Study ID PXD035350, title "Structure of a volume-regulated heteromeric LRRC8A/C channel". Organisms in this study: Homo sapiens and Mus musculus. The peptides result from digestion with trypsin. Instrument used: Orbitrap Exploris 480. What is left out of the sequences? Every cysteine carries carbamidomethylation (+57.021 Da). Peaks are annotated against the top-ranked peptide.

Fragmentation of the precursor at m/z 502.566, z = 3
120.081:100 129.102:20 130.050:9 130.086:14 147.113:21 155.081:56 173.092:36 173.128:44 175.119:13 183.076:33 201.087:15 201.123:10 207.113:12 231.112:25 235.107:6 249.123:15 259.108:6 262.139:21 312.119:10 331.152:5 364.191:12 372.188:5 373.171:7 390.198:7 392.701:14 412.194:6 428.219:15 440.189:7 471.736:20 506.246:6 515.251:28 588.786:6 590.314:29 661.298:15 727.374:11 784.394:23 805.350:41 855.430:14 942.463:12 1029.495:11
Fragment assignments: [(147.113, "y1 +K"), (262.139, "y2 +D"), (390.198, "y3 +Q"), (590.314, "y5 +SL"), (727.374, "y6 +H"), (364.191, "y6++"), (784.394, "y7 +G"), (392.701, "y7++"), (855.430, "y8 +A"), (428.219, "y8++"), (942.463, "y9 +S"), (471.736, "y9++"), (1029.495, "y10 +S"), (515.251, "y10++"), (588.786, "y11++ +F"), (201.087, "b2 +EA"), (129.102, "y1-H2O"), (130.086, "y1-NH3"), (372.188, "y3-H2O"), (373.171, "y3-NH3"), (506.246, "y10-H2O++"), (183.076, "b2-H2O"), (312.119, "b3-H2O"), (173.092, "a2"), (173.128, "SL-CO internal"), (201.123, "SL internal"), (207.113, "FS-CO internal"), (235.107, "FS internal"), (120.081, "F immonium")]
Top hit: EAEFSSAGHSLQDK [almost certain]
Modifications: none
Molecular formula: C63H96N18O25
Theoretical neutral mass: 1504.6794 Da
Intensity explained: 74%
Backbone bonds with an ion: 11 of 13
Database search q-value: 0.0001
Protein's organism: Homo sapiens